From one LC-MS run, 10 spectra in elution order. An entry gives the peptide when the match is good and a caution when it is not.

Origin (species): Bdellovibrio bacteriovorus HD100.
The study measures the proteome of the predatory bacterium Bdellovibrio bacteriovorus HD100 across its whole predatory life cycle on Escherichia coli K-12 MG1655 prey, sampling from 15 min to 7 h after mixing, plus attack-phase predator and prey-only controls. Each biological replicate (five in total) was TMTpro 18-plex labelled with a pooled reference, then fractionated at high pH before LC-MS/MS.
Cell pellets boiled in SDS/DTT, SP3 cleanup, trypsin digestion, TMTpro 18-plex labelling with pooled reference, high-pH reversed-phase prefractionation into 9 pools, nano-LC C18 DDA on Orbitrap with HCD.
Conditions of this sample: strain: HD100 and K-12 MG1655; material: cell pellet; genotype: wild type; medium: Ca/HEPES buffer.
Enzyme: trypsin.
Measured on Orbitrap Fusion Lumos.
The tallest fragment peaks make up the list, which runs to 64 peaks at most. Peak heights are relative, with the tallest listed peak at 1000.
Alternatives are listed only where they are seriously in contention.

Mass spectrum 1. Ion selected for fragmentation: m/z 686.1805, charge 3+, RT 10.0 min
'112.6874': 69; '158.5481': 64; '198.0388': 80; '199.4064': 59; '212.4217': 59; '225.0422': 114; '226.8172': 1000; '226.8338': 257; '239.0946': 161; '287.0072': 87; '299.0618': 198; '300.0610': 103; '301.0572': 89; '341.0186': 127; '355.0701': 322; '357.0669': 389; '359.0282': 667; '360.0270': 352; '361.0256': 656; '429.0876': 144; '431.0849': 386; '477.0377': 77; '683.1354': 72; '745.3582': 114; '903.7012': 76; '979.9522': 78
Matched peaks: -
Leading candidate: no peptide assigned

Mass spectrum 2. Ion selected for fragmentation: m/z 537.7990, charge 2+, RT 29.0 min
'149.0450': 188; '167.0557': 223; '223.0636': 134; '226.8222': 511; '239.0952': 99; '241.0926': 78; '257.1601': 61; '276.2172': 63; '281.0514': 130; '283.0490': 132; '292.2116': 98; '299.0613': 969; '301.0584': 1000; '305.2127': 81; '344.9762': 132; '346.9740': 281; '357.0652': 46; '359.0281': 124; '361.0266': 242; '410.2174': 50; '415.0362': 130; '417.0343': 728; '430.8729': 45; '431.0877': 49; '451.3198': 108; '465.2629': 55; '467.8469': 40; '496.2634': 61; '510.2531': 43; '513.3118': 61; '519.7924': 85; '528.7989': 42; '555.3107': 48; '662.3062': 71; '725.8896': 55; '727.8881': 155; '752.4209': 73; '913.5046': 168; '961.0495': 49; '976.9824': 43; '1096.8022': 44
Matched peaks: -
Leading candidate: no reliable match

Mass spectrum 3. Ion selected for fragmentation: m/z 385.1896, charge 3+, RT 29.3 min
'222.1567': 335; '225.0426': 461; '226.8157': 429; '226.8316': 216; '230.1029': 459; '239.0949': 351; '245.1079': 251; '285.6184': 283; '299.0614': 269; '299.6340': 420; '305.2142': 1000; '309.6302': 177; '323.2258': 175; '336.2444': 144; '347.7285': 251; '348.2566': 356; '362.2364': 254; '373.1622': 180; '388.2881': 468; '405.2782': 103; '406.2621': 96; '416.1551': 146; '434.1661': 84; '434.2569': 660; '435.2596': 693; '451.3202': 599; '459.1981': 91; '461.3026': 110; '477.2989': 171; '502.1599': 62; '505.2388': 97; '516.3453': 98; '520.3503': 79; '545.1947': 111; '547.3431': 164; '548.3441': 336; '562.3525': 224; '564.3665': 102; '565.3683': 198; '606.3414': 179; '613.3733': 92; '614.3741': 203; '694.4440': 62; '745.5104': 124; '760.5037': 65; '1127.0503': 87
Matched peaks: -
Leading candidate: unidentified

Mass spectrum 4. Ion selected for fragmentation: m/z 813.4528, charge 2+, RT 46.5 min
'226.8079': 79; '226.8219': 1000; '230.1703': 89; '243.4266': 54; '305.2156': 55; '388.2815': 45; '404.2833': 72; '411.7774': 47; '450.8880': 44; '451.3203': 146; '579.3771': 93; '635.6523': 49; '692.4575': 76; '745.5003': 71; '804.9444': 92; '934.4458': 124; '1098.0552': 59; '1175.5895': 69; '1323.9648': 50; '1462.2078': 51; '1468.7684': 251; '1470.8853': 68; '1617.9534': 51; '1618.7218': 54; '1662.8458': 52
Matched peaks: 305.22 (cleaved tag); 404.28 (b1); 451.32 (y1); 579.38 (y2); 692.46 (y3); 804.94 (precursor-17(2+)); 934.45 (b6); 1175.59 (b8)
Leading candidate: [+304.2071]-VNDEGDIQK[+304.2071]
Confidence: 75%

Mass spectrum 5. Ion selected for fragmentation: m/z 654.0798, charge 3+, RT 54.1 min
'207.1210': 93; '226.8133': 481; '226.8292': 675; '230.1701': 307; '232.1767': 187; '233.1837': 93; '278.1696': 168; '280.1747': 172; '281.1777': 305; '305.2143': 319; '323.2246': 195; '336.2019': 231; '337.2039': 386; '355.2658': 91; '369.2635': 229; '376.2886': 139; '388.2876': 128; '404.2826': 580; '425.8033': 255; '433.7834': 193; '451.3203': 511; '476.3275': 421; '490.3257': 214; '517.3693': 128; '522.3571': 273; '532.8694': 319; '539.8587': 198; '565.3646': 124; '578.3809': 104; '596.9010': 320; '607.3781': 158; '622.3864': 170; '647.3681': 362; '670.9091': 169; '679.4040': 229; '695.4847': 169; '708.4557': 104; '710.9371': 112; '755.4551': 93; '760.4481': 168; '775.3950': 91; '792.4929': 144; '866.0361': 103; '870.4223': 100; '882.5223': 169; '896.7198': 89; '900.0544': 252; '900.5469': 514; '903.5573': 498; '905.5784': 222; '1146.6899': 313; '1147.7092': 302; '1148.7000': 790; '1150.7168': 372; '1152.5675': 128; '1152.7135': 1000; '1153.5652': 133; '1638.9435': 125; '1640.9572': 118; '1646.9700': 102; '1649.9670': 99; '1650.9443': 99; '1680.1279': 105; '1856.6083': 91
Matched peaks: 305.21 (cleaved tag); 369.26 (b1(2+)); 433.78 (b2(2+)); 451.32 (y1); 490.33 (b3(2+)); 522.36 (y2); 539.86 (b4(2+)); 708.46 (y4); 710.94 (b8-18(2+)); 755.46 (b9(2+)); 882.52 (y6)
Leading candidate: [+304.2071]-K[+304.2071]ELVSSSVAK[+304.2071]
Confidence: 90%
Precursor error: -0.5 ppm; Share of listed intensity explained: 16%; Backbone bonds with an ion: 7 of 9; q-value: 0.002

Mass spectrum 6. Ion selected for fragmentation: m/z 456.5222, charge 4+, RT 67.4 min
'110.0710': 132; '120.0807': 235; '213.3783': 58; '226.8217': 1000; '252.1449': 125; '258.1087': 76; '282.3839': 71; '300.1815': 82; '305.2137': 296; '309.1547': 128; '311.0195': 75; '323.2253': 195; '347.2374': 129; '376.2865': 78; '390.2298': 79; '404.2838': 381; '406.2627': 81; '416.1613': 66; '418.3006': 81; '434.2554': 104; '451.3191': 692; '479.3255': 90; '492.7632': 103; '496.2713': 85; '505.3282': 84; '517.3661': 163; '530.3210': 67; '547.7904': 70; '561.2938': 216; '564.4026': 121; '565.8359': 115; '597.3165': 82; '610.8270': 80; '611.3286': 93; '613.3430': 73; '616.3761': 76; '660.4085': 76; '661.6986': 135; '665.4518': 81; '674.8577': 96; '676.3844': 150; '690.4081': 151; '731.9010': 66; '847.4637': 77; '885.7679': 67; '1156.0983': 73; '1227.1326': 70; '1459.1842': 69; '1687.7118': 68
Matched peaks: -
Leading candidate: not identified

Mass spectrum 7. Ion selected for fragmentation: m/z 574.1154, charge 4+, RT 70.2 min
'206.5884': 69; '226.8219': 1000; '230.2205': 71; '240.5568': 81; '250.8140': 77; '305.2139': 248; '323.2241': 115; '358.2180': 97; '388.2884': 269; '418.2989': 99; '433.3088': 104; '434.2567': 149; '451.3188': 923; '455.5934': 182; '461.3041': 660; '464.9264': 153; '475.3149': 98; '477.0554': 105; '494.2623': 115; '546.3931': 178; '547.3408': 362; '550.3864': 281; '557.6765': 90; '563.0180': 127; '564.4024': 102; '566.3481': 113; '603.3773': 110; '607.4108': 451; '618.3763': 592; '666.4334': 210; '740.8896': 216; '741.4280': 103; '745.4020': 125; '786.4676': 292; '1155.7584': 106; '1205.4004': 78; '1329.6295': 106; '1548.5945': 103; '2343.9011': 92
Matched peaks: 305.21 (cleaved tag); 433.31 (y1-18); 434.26 (b1); 451.32 (y1); 547.34 (b2); 550.39 (y2); 607.41 (y3); 618.38 (b3); 666.43 (b7(2+)); 786.47 (b5)
Leading candidate: [+304.2071]-EIAPALK[+304.2071]NQLGVK[+304.2071]
Confidence: 99%
Precursor error: -1.1 ppm; Share of listed intensity explained: 43%; Backbone bonds with an ion: 8 of 12; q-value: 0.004

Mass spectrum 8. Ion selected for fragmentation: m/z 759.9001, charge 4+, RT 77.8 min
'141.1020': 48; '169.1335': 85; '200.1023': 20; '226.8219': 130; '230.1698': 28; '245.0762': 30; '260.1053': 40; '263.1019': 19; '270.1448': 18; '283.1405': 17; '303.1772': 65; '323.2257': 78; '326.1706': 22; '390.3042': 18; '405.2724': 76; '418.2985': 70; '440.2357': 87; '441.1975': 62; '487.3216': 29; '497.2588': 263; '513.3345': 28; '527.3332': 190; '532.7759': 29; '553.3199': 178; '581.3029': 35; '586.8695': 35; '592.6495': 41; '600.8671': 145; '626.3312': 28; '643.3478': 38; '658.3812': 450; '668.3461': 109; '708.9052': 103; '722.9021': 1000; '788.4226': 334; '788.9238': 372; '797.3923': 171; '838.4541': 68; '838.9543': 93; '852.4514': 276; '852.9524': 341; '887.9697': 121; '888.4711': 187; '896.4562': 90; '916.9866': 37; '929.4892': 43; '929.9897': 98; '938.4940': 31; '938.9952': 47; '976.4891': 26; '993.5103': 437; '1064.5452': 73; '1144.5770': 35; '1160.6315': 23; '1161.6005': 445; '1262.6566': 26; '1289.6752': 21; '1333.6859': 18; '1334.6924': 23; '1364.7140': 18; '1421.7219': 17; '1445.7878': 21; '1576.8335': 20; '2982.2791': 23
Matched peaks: -
Leading candidate: no peptide assigned

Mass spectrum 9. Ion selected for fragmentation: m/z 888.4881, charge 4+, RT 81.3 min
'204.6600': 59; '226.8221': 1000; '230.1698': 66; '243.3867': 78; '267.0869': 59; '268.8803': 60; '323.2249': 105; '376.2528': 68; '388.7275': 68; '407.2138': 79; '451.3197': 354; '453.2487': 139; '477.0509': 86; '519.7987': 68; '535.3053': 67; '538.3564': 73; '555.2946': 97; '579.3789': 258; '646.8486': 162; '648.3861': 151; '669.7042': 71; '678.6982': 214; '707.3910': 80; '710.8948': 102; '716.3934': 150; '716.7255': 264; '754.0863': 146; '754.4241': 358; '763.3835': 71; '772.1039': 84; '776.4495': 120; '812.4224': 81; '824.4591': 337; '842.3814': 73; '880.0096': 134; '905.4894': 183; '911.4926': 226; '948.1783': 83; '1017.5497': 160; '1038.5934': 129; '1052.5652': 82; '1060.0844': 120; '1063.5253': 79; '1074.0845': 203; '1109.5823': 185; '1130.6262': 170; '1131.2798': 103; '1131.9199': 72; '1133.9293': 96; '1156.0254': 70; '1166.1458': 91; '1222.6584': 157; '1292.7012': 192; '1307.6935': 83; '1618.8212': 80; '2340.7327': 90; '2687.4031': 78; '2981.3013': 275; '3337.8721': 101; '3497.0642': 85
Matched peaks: -
Leading candidate: no peptide assigned

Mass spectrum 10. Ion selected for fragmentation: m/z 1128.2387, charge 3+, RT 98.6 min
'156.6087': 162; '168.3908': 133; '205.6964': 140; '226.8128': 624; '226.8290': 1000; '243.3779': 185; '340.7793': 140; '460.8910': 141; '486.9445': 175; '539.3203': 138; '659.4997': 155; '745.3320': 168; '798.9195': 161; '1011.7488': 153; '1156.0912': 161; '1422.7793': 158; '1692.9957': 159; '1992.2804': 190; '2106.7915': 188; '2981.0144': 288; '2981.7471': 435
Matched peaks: -
Leading candidate: not identified